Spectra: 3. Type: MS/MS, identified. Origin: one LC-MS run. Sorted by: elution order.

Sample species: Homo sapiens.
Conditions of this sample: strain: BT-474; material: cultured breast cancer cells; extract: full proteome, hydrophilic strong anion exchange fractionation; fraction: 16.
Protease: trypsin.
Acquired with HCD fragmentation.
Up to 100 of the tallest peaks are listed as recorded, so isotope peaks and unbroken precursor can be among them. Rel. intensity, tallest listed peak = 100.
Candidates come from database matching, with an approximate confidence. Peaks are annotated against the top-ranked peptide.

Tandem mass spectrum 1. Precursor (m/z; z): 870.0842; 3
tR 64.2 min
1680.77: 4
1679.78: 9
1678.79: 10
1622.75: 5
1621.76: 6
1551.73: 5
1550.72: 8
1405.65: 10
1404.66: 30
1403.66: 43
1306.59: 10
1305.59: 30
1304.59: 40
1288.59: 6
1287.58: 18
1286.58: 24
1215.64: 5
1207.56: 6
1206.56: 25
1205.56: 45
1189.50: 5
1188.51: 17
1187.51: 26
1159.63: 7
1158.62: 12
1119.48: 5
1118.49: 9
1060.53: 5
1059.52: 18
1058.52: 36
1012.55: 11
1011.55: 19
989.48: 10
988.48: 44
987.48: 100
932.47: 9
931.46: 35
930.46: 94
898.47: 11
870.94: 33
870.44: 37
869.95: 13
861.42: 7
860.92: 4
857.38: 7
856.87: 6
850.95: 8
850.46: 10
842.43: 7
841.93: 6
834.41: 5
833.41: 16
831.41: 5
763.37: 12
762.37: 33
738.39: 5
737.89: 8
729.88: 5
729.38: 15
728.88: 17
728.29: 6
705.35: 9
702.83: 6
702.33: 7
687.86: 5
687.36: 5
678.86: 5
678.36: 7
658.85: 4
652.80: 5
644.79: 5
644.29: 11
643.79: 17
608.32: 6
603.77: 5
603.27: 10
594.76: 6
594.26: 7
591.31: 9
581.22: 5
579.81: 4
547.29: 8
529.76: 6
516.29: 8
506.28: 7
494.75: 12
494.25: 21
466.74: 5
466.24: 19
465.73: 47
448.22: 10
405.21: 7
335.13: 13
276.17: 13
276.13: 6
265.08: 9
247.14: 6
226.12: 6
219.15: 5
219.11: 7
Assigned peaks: 219.11: internal FA, 219.15: internal VF-CO, 226.12: internal AGP, 247.14: internal VF, 276.13: internal FAG, 276.17: y2, 335.13: b2, 405.21: y3, 448.22: b3, 465.73: y9++, 466.24: y9++ 13C, 466.74: y9++ 13C2, 494.25: y10++, 494.75: y10++ 13C, 529.76: y11++, 547.29: b4, 591.31: y5, 594.26: b10-H2O++, 594.76: b10-H2O++ 13C, 643.79: b11-H2O++, 644.29: b11-H2O++ 13C, 644.79: b11-H2O++ 13C2, 652.80: b11++, 702.33: b12++, 702.83: b12++ 13C, 705.35: y6, 762.37: y7, 763.37: y7 13C, 831.41: b6, 833.41: y8, 834.41: y8 13C, 930.46: y9, 931.46: y9 13C, 932.47: y9 13C2, 987.48: y10, 988.48: y10 13C, 989.48: y10 13C2, 1058.52: y11, 1059.52: y11 13C, 1060.53: y11 13C2, 1118.49: b9, 1119.48: b9 13C, 1187.51: b10-H2O, 1188.51: b10-H2O 13C, 1286.58: b11-H2O, 1287.58: b11-H2O 13C, 1288.59: b11-H2O 13C2, 1304.59: b11, 1305.59: b11 13C, 1306.59: b11 13C2, 1403.66: b12, 1404.66: b12 13C, 1405.65: b12 13C2, 1550.72: b13, 1551.73: b13 13C, 1621.76: b14, 1622.75: b14 13C, 1678.79: b15, 1679.78: b15 13C, 1680.77: b15 13C2
Peptide: (+43.01)-QYLVFHDGDSVVFAGPAGNSVETR
Certainty: 0.99
Molecular formula: C115H170N32O38
Calculated monoisotopic mass: 2607.2354 Da
Share of listed intensity explained: 70%
Neutral mass: 2607.231 Da

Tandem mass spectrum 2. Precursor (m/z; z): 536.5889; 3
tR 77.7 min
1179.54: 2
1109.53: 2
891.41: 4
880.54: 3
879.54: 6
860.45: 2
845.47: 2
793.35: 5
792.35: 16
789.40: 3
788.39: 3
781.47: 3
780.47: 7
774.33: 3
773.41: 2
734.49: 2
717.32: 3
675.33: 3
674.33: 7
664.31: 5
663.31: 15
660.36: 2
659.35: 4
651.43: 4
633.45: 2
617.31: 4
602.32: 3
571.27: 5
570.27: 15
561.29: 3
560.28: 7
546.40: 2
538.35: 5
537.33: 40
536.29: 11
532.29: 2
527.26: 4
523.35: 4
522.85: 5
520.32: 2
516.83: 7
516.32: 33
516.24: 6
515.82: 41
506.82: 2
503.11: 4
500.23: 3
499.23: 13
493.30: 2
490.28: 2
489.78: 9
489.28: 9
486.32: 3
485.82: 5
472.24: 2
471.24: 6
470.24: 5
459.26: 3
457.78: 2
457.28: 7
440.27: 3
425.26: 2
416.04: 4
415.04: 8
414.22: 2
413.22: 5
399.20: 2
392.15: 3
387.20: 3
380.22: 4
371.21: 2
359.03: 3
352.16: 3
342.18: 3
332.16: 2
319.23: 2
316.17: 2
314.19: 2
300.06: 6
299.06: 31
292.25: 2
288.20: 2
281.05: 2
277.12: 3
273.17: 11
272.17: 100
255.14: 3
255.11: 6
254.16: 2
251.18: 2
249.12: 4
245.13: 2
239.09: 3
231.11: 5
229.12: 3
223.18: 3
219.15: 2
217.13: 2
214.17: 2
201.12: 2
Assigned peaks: 254.16: y2-H2O, 255.11: b3, 255.14: y2-NH3, 272.17: y2, 273.17: y2 13C, 316.17: internal PFA, 332.16: y5++, 342.18: internal PPF, 352.16: b4, 387.20: y3, 392.15: internal FED, 399.20: internal GPPF, 413.22: internal PPFA, 414.22: internal PPFA 13C, 471.24: a5, 472.24: a5 13C, 499.23: b5, 500.23: b5 13C, 516.24: y4, 560.28: internal PPFAF, 561.29: internal PPFAF 13C, 570.27: b6, 571.27: b6 13C, 659.35: internal PPFAFV, 660.36: internal PPFAFV 13C, 663.31: y5, 664.31: y5 13C, 717.32: b7, 774.33: y6-H2O, 792.35: y6, 793.35: y6 13C, 891.41: y7, 1109.53: y9
Peptide: (+43.01)-GGPPFAFVEFEDPR
Certainty: 0.99
Molecular formula: C75H102N18O22
Calculated monoisotopic mass: 1606.7416 Da
Share of listed intensity explained: 41%
Neutral mass: 1606.745 Da

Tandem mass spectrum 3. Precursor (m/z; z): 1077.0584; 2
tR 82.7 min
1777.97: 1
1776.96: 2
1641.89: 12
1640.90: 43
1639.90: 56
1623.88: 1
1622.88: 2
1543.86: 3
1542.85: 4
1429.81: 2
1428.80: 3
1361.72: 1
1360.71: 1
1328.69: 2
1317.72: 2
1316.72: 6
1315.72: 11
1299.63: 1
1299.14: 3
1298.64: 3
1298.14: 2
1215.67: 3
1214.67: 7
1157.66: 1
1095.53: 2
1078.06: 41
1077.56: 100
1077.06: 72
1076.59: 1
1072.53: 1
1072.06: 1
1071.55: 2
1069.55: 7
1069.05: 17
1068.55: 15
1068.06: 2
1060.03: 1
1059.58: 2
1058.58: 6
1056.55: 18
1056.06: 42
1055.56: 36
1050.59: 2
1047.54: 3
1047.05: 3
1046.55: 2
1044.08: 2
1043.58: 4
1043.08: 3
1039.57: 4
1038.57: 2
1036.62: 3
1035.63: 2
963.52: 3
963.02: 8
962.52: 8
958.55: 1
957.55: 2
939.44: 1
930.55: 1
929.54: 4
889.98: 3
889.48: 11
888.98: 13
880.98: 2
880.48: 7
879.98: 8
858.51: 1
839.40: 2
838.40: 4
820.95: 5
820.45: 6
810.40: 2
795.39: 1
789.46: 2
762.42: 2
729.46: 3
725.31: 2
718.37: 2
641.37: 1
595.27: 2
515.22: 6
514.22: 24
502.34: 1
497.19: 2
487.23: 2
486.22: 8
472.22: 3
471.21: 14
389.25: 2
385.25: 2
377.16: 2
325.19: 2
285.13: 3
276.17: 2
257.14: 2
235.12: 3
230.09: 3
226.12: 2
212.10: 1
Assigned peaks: 212.10: internal PN, 230.09: b1, 235.12: internal HP, 257.14: internal FH-CO, 276.17: y2, 285.13: internal FH, 325.19: internal PNI, 377.16: b2, 389.25: y3, 486.22: a3, 487.23: a3 13C, 502.34: y4, 514.22: b3, 515.22: b3 13C, 725.31: b5, 729.46: y6, 810.40: a6, 820.45: y15++, 820.95: y15++ 13C, 838.40: b6, 839.40: b6 13C, 858.51: y7, 879.98: y16-H2O++, 880.48: y16-H2O++ 13C, 880.98: y16-H2O++ 13C2, 888.98: y16++, 889.48: y16++ 13C, 889.98: y16++ 13C2, 929.54: y8, 930.55: y8 13C, 939.44: b7, 962.52: y17++, 963.02: y17++ 13C, 963.52: y17++ 13C2, 1058.58: y9, 1059.58: y9 13C, 1068.06: prec-H2O++, 1068.55: prec-NH3++, 1069.05: prec-NH3++ 13C, 1069.55: prec-NH3++ 13C2, 1077.06: prec++, 1077.56: prec++ 13C, 1078.06: prec++ 13C2, 1095.53: b9, 1157.66: y10, 1214.67: y11, 1215.67: y11 13C, 1315.72: y12, 1316.72: y12 13C, 1317.72: y12 13C2, 1428.80: y13, 1429.81: y13 13C, 1542.85: y14, 1543.86: y14 13C, 1622.88: y15-NH3, 1623.88: y15-NH3 13C, 1639.90: y15, 1640.90: y15 13C, 1641.89: y15 13C2, 1776.96: y16, 1777.97: y16 13C
Peptide: (+43.01)-WFHPNITGVEAENLLLTR
Certainty: 0.99
Molecular formula: C98H149N27O28
Calculated monoisotopic mass: 2152.1065 Da
Share of listed intensity explained: 76%
Neutral mass: 2152.102 Da